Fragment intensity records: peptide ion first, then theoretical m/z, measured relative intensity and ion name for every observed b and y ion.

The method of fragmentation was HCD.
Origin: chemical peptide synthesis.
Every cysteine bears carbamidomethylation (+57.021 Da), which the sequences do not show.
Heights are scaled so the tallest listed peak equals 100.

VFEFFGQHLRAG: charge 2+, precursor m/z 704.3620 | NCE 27
    1308.648; I=7 "y11"
    1161.580; I=57 "y10"
    1105.547; I=12 "b9"
    1032.537; I=53 "y9"
    992.462; I=9 "b8"
    885.469; I=75 "y8"
    855.404; I=5 "b7"
    738.401; I=100 "y7"
    727.345; I=2 "b6"
    681.379; I=15 "y6"
    670.324; I=7 "b5"
    666.846; I=15 "b11 2+"
    654.828; I=77 "y11 2+"
    631.327; I=41 "b10 2+"
    581.294; I=73 "y10 2+"
    553.320; I=35 "y5"
    523.255; I=22 "b4"
    516.772; I=52 "y9 2+"
    443.238; I=18 "y8 2+"
    416.262; I=30 "y4"
    376.187; I=65 "b3"
    369.704; I=4 "y7 2+"
    303.178; I=40 "y3"
    247.144; I=76 "b2"

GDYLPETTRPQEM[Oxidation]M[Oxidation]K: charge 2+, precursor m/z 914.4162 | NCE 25
    1534.684; I=3 "b13"
    1387.649; I=5 "b12"
    1379.629; I=58 "y11"
    1282.577; I=4 "y10"
    1258.606; I=3 "b11"
    1153.534; I=5 "y9"
    1052.486; I=4 "y8"
    1033.495; I=13 "b9"
    951.439; I=2 "y7"
    841.363; I=2 "b14 2+"
    828.392; I=43 "y13 2+"
    795.338; I=11 "y6"
    746.860; I=13 "y12 2+"
    690.318; I=100 "y11 2+"
    675.298; I=2 "b6"
    570.226; I=2 "y4"
    449.203; I=13 "b4"
    441.184; I=5 "y3"
    336.119; I=74 "b3"
    294.148; I=3 "y2"

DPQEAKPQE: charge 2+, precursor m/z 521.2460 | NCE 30
    829.405; I=32 "y7"
    701.346; I=65 "y6"
    572.304; I=49 "y5"
    541.225; I=16 "b5"
    501.267; I=30 "y4"
    470.188; I=27 "b4"
    463.733; I=85 "y8 2+"
    415.206; I=7 "y7 2+"
    373.172; I=100 "y3"
    341.146; I=22 "b3"
    276.119; I=5 "y2"
    213.087; I=34 "b2"
    148.060; I=17 "y1"

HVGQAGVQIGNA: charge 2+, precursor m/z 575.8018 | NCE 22
    947.506; I=42 "b10"
    890.484; I=67 "b9"
    777.400; I=100 "b8"
    729.389; I=3 "y8"
    658.352; I=3 "y7"
    649.342; I=46 "b7"
    601.330; I=2 "y6"
    550.273; I=8 "b6"
    531.278; I=27 "b11 2+"
    502.262; I=19 "y5"
    493.252; I=9 "b5"
    474.257; I=22 "b10 2+"
    445.746; I=49 "b9 2+"
    422.215; I=8 "b4"
    389.204; I=24 "b8 2+"
    374.203; I=36 "y4"
    325.174; I=13 "b7 2+"
    261.119; I=34 "y3"
    237.135; I=2 "b2"
    204.098; I=24 "y2"

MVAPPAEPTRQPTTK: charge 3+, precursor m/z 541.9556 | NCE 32
    1225.654; I=15 "y11"
    1128.601; I=4 "y10"
    1057.564; I=3 "y9"
    928.521; I=14 "y8"
    746.910; I=3 "y14 2+"
    697.375; I=42 "y13 2+"
    661.857; I=100 "y12 2+"
    613.330; I=48 "y11 2+"
    564.804; I=3 "y10 2+"
    529.285; I=1 "y9 2+"
    464.764; I=3 "y8 2+"
    446.261; I=3 "y4"
    302.153; I=6 "b3"
    248.160; I=3 "y2"
    231.116; I=28 "b2"
    147.113; I=5 "y1"

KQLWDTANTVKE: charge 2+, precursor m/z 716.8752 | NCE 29
    1304.648; I=11 "y11"
    1176.589; I=35 "y10"
    1157.595; I=34 "b10"
    1063.505; I=31 "y9"
    1058.526; I=21 "b9"
    957.479; I=13 "b8"
    877.426; I=23 "y8"
    843.436; I=11 "b7"
    772.399; I=6 "b6"
    762.399; I=18 "y7"
    671.351; I=13 "b5"
    661.352; I=8 "y6"
    643.349; I=3 "b11 2+"
    590.314; I=8 "y5"
    556.324; I=11 "b4"
    529.767; I=13 "b9 2+"
    479.243; I=3 "b8 2+"
    476.271; I=8 "y4"
    375.224; I=11 "y3"
    370.245; I=24 "b3"
    276.155; I=100 "y2"
    257.161; I=16 "b2"
    148.060; I=3 "y1"

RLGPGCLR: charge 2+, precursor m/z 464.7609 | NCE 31
    772.413; I=81 "y7"
    754.403; I=32 "b7"
    659.329; I=78 "y6"
    641.319; I=61 "b6"
    602.308; I=15 "y5"
    505.255; I=5 "y4"
    481.288; I=21 "b5"
    327.214; I=8 "b3"
    321.163; I=8 "b6 2+"
    301.658; I=5 "y5 2+"
    288.203; I=15 "y2"
    270.192; I=13 "b2"
    241.148; I=5 "b5 2+"
    175.119; I=100 "y1"

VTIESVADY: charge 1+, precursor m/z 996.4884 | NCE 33
    700.388; I=12 "b7"
    629.350; I=25 "b6"
    554.246; I=8 "y5"
    530.282; I=70 "b5"
    443.250; I=100 "b4"
    368.145; I=43 "y3"
    314.207; I=32 "b3"
    297.108; I=60 "y2"
    201.123; I=92 "b2"
    182.081; I=50 "y1"